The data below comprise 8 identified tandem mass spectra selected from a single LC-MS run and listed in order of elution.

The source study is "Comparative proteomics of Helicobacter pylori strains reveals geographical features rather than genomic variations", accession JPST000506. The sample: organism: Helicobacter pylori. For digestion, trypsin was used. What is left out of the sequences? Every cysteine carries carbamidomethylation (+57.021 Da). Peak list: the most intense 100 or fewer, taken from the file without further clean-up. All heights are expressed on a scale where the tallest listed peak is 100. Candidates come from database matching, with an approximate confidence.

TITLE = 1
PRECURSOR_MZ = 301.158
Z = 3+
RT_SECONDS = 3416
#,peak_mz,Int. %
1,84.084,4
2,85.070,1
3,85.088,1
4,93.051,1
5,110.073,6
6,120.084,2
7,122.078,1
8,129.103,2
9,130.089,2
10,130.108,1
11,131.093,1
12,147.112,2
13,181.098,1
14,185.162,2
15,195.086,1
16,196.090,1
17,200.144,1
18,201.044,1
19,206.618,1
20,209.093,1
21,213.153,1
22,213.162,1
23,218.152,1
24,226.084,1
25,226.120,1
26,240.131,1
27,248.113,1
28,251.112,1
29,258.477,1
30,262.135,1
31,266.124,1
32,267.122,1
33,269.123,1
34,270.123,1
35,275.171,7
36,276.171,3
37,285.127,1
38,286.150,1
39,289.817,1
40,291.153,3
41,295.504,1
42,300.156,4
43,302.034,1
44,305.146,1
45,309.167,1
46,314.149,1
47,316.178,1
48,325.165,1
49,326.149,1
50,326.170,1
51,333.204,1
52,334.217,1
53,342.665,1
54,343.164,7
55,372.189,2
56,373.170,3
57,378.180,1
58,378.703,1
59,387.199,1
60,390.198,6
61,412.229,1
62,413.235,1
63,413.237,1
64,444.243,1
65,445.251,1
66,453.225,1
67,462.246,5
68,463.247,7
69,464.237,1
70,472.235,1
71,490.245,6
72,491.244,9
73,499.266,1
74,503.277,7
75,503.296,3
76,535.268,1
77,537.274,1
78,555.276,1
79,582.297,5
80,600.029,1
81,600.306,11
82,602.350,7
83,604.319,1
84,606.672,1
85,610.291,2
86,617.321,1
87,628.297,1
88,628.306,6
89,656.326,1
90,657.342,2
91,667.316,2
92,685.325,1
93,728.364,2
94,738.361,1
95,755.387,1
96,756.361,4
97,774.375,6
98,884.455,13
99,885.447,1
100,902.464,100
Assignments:
m/z 147.112: y1
m/z 218.152: y2
m/z 275.171: y3
m/z 412.229: y4
m/z 206.618: y4²⁺
m/z 286.150: b2
m/z 490.245: b4
m/z 314.149: b5²⁺
m/z 342.665: b6²⁺
m/z 378.180: b7²⁺
m/z 129.103: y1-H2O
m/z 755.387: y7-NH3
m/z 269.123: b2-NH3
m/z 325.165: b3-H2O
m/z 326.149: b3-NH3
m/z 472.235: b4-H2O
m/z 305.146: b5-H2O²⁺
m/z 462.246: a4
m/z 110.073: immonium H
m/z 120.084: immonium F
m/z 130.108: y1-H2O 13C
What it could be:
1. ERGFHGAK	0.90
Molecular formula: C39H60N14O11 | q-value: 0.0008 | From protein: Urease subunit alpha (ureA, P14916)

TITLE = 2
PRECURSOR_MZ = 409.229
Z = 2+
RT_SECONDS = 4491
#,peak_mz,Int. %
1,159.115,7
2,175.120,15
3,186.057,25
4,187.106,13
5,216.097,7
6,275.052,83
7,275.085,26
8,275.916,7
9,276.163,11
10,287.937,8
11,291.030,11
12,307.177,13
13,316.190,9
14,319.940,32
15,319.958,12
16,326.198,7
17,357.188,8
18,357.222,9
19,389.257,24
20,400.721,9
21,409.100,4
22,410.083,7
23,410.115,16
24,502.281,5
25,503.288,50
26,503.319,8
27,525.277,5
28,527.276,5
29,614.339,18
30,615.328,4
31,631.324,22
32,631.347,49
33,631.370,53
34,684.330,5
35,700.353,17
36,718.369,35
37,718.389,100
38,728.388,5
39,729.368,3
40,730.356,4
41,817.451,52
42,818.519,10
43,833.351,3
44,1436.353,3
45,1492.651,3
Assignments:
m/z 175.120: y1
m/z 276.163: y2
m/z 389.257: y3
m/z 503.288: y4
m/z 631.347: y5
m/z 718.389: y6
m/z 187.106: b2
m/z 307.177: y5-H2O²⁺
m/z 525.277: b5-NH3
m/z 159.115: a2
m/z 400.721: precursor-NH3²⁺
What it could be:
1. VSQNLTR	0.99
Molecular formula: C33H60N12O12 | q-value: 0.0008

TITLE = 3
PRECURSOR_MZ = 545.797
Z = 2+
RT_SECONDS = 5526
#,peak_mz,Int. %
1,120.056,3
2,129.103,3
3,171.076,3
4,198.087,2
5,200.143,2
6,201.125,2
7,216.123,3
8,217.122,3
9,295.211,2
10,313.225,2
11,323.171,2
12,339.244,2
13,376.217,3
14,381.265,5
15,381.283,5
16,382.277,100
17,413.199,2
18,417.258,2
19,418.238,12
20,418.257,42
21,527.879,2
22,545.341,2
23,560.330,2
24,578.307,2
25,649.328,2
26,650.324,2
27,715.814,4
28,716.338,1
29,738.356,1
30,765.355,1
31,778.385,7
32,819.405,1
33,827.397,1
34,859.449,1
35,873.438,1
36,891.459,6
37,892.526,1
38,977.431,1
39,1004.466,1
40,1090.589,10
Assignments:
m/z 376.217: y3
m/z 578.307: y5
m/z 649.328: y6
m/z 778.385: y7
m/z 891.459: y8
m/z 200.143: b2
m/z 313.225: b3
m/z 129.103: y1-H2O
m/z 873.438: y8-H2O
m/z 295.211: b3-H2O
What it could be:
1. AKIEAAMTQK	0.90
Molecular formula: C46H83N13O15S | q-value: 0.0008 | From protein: Ribosomal RNA small subunit methyltransferase I (rsmI, A0AB74KMM6)

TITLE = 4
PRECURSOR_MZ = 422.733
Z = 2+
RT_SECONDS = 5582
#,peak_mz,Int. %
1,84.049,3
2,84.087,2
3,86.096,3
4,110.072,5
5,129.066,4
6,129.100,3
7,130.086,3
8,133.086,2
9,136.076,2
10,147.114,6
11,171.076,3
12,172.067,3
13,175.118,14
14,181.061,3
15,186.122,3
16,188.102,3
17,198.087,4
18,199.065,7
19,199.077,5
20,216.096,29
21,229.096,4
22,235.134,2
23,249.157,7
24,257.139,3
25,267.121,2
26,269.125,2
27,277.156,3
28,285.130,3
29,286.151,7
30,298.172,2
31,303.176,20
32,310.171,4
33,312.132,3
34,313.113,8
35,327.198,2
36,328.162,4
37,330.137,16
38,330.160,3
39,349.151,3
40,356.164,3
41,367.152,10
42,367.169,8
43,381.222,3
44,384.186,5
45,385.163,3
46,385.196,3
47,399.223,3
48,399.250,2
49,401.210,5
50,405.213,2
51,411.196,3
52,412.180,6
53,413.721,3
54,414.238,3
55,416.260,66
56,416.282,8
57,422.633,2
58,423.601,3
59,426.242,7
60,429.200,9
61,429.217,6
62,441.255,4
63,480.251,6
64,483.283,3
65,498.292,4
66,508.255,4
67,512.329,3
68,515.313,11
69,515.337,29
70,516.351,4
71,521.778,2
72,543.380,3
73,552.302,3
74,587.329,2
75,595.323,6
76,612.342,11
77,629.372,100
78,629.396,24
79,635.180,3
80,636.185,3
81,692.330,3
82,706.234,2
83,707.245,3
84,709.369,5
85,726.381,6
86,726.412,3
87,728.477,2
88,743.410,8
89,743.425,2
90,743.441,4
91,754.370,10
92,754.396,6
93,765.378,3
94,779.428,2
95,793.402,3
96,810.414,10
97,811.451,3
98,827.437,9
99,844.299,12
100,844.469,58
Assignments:
m/z 175.118: y1
m/z 303.176: y2
m/z 416.260: y3
m/z 515.337: y4
m/z 629.372: y5
m/z 743.410: y6
m/z 216.096: b2
m/z 330.137: b3
m/z 429.200: b4
m/z 286.151: y2-NH3
m/z 498.292: y4-NH3
m/z 612.342: y5-NH3
m/z 726.381: y6-NH3
m/z 198.087: b2-H2O
m/z 312.132: b3-H2O
m/z 313.113: b3-NH3
m/z 411.196: b4-H2O
m/z 412.180: b4-NH3
m/z 188.102: a2
m/z 401.210: a4
m/z 413.721: precursor-H2O²⁺
m/z 328.162: int. NNV
m/z 86.096: immonium L/I
What it could be:
1. TNNVLQR	0.99
Molecular formula: C34H61N13O12 | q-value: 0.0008

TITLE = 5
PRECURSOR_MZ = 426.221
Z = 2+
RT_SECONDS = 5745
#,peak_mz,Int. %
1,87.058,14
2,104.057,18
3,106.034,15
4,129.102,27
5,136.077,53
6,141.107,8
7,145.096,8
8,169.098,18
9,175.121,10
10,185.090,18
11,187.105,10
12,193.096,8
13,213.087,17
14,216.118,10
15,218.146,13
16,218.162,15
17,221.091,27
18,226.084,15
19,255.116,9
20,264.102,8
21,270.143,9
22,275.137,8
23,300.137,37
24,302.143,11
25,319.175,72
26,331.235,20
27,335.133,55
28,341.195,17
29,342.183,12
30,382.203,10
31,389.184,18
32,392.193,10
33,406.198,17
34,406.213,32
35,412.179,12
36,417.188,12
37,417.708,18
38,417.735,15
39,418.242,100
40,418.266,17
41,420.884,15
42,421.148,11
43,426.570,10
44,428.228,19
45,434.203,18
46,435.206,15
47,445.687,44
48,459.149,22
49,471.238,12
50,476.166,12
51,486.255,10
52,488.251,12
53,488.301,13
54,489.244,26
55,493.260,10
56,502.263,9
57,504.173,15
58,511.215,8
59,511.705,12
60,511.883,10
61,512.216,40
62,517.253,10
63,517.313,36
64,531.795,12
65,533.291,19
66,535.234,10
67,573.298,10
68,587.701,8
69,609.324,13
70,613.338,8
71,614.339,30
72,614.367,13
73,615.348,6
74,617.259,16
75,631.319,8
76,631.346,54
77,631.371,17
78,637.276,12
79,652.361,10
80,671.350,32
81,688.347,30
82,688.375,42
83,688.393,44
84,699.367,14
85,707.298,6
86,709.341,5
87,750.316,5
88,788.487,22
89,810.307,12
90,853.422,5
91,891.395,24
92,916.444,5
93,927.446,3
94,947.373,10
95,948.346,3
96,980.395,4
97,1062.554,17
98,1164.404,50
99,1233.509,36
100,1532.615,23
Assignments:
m/z 175.121: y1
m/z 319.175: y3
m/z 418.242: y4
m/z 517.313: y5
m/z 631.346: y6
m/z 688.375: y7
m/z 221.091: b2
m/z 335.133: b3
m/z 434.203: b4
m/z 302.143: y3-NH3
m/z 613.338: y6-H2O
m/z 614.339: y6-NH3
m/z 671.350: y7-NH3
m/z 193.096: a2
m/z 406.213: a4
m/z 417.708: precursor-NH3²⁺
m/z 136.077: immonium Y
m/z 615.348: y6-NH3 13C
What it could be:
1. YGNVVGSR	0.99
Molecular formula: C36H58N12O12 | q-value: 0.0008 | From protein: UDP-N-acetylglucosamine 4,6-dehydratase (inverting) (pseB, O25511)

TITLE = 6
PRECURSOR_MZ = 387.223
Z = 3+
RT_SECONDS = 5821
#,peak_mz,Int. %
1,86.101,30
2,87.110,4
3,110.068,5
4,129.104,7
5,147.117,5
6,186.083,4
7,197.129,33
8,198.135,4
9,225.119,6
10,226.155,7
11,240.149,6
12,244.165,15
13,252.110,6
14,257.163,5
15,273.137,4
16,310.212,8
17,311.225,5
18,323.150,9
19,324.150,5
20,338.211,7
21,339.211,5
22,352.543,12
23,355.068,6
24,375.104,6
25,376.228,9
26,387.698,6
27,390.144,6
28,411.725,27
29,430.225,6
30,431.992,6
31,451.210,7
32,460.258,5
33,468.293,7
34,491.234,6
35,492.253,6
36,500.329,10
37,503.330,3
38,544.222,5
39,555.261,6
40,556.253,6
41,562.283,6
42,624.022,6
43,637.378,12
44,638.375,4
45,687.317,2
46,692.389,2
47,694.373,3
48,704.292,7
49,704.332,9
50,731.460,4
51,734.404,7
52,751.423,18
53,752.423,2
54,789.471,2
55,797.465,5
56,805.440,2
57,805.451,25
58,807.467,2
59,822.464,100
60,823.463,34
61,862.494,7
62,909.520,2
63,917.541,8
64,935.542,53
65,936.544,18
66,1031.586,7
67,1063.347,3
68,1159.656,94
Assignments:
m/z 244.165: y2
m/z 500.329: y4
m/z 637.378: y5
m/z 751.423: y6
m/z 822.464: y7
m/z 411.725: y7²⁺
m/z 935.542: y8
m/z 225.119: b2
m/z 338.211: b3
m/z 129.104: y1-H2O
m/z 226.155: y2-H2O
m/z 734.404: y6-NH3
m/z 805.440: y7-NH3
m/z 1031.586: y9-NH3
m/z 197.129: a2
m/z 310.212: a3
m/z 1159.656: precursor
m/z 252.110: int. NH
m/z 257.163: int. QK
m/z 638.375: y5 13C
m/z 752.423: y6 13C
m/z 823.463: y7 13C
m/z 936.544: y8 13C
What it could be:
1. [Gln->pyro-Glu]-QLIANHQKPK	0.99
Molecular formula: C52H86N16O14 | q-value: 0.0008

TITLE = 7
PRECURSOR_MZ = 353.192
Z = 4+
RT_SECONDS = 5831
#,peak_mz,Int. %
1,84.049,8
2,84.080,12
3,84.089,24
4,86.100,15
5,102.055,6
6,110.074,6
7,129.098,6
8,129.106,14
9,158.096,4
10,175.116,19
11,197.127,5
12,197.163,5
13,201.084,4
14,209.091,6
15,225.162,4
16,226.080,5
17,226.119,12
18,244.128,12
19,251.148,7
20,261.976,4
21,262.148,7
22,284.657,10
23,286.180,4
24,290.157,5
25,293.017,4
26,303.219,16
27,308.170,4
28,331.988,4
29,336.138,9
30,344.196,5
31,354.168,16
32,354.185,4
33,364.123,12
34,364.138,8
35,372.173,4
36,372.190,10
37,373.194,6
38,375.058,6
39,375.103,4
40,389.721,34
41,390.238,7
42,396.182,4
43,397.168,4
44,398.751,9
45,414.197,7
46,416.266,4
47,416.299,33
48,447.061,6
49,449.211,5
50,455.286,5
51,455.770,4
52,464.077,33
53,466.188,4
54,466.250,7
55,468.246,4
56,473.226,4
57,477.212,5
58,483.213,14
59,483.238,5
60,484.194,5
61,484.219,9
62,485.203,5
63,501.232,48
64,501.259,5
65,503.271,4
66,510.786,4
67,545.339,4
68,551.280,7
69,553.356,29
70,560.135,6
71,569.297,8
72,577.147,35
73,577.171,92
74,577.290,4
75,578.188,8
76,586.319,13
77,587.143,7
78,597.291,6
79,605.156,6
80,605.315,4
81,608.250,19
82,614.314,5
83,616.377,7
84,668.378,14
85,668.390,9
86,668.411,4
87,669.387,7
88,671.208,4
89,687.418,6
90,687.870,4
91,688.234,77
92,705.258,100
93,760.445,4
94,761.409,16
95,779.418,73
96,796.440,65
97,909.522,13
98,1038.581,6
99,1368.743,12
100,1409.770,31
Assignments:
m/z 175.116: y1
m/z 303.219: y2
m/z 416.299: y3
m/z 553.356: y4
m/z 668.390: y5
m/z 796.440: y6
m/z 909.522: y7
m/z 1038.581: y8
m/z 244.128: b2
m/z 372.190: b3
m/z 501.232: b4
m/z 614.314: b5
m/z 779.418: y6-NH3
m/z 389.721: y6-H2O²⁺
m/z 510.786: y8-H2O²⁺
m/z 226.119: b2-H2O
m/z 483.213: b4-H2O
m/z 597.291: b5-NH3
m/z 344.196: a3
m/z 586.319: a5
m/z 84.080: immonium K-NH3
m/z 102.055: immonium E
m/z 110.074: immonium H
m/z 484.219: b4-H2O 13C
What it could be:
1. DKQEIQDHLKR	0.99
Molecular formula: C59H100N20O20 | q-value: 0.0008 | From protein: tRNA uridine 5-carboxymethylaminomethyl modification enzyme MnmG (mnmG, A0A7K1NYV0)

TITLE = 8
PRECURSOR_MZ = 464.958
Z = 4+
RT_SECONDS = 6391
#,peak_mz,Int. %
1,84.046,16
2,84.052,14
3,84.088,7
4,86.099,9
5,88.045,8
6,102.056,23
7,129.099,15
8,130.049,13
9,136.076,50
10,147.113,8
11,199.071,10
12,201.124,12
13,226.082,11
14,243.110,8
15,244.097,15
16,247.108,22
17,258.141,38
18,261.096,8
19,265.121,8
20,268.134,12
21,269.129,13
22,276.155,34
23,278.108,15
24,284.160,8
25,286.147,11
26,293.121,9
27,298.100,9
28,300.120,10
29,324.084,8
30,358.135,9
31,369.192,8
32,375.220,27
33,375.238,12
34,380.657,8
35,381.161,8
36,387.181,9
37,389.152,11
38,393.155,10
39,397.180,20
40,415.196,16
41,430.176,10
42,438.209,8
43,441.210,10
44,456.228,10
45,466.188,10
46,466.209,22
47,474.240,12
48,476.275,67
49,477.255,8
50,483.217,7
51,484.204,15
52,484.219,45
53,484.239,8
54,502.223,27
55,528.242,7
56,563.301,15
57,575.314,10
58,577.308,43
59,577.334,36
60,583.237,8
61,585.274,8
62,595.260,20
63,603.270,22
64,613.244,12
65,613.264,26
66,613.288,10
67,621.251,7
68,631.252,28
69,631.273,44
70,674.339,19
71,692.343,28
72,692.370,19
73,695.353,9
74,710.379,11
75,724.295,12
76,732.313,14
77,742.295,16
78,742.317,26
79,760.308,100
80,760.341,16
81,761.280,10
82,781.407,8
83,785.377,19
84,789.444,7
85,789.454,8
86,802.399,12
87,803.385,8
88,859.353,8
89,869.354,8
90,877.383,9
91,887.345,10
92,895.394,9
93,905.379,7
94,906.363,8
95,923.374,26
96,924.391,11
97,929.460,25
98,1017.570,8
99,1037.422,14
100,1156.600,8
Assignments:
m/z 147.113: y1
m/z 276.155: y2
m/z 375.220: y3
m/z 476.275: y4
m/z 577.308: y5
m/z 692.343: y6
m/z 286.147: b2
m/z 415.196: b3
m/z 502.223: b4
m/z 631.273: b5
m/z 760.308: b6
m/z 380.657: b6²⁺
m/z 923.374: b7
m/z 1037.422: b8
m/z 583.237: b9²⁺
m/z 258.141: y2-H2O
m/z 674.339: y6-H2O
m/z 802.399: y7-H2O
m/z 803.385: y7-NH3
m/z 268.134: b2-H2O
m/z 269.129: b2-NH3
m/z 397.180: b3-H2O
m/z 484.219: b4-H2O
m/z 613.264: b5-H2O
m/z 742.295: b6-H2O
m/z 905.379: b7-H2O
m/z 906.363: b7-NH3
m/z 102.056: a1
m/z 603.270: a5
m/z 732.313: a6
m/z 201.124: int. TV
m/z 243.110: int. NQ
m/z 358.135: int. NQD
m/z 136.076: immonium Y
What it could be:
1. ERESEEYNQDTTVEK	0.99
Molecular formula: C75H117N21O34 | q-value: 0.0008